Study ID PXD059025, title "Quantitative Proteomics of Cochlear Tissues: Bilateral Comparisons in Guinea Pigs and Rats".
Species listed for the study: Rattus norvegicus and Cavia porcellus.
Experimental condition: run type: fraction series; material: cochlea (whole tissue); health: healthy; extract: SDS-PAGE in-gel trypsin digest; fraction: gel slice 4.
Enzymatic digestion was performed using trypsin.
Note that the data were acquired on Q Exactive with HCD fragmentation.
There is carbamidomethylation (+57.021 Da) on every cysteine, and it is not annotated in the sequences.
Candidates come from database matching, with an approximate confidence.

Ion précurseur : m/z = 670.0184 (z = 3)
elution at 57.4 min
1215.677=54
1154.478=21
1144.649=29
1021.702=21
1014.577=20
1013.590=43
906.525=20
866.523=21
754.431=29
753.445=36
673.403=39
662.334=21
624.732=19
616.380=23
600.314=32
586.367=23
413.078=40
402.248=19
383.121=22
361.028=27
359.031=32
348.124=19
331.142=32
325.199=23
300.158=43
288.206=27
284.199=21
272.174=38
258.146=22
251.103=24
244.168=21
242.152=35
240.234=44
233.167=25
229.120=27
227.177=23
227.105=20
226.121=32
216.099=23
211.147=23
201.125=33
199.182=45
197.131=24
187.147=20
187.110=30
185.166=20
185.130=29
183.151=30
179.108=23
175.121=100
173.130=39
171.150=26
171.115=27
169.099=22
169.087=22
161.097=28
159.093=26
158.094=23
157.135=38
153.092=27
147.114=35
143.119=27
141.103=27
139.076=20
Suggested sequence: LADYCAVAMFIHQLLSR
Match probability: 0.99
Mods: only the fixed ones
Formula: C90H142N24O24S2
Calculated monoisotopic mass: 2007.0070 Da
Precursor mass error: +13.1 ppm
Cleavages seen: 9 of 16
Precursor neutral mass: 2007.033 Da
Order not fixed by the main ion series: L1-A2, Y4-V7, Q13-S16
Marked peaks:
1215.677=54 = y10
1154.478=21 = none
1144.649=29 = y9
1021.702=21 = none
1014.577=20 = none
1013.590=43 = y8
906.525=20 = none
866.523=21 = y7
754.431=29 = none
753.445=36 = y6
673.403=39 = none
662.334=21 = none
624.732=19 = none
616.380=23 = y5
600.314=32 = none
586.367=23 = none
413.078=40 = none
402.248=19 = none
383.121=22 = none
361.028=27 = none
359.031=32 = none
348.124=19 = none
331.142=32 = none
325.199=23 = none
300.158=43 = b3
288.206=27 = none
284.199=21 = none
272.174=38 = none
258.146=22 = none
251.103=24 = none
244.168=21 = none
242.152=35 = int. AVA
240.234=44 = none
233.167=25 = none
229.120=27 = none
227.177=23 = none
227.105=20 = none
226.121=32 = none
216.099=23 = none
211.147=23 = none
201.125=33 = none
199.182=45 = none
197.131=24 = none
187.147=20 = none
187.110=30 = none
185.166=20 = none
185.130=29 = b2
183.151=30 = none
179.108=23 = none
175.121=100 = y1
173.130=39 = none
171.150=26 = none
171.115=27 = none
169.099=22 = none
169.087=22 = none
161.097=28 = none
159.093=26 = none
158.094=23 = y1-NH3
157.135=38 = a2
153.092=27 = none
147.114=35 = none
143.119=27 = none
141.103=27 = none
139.076=20 = none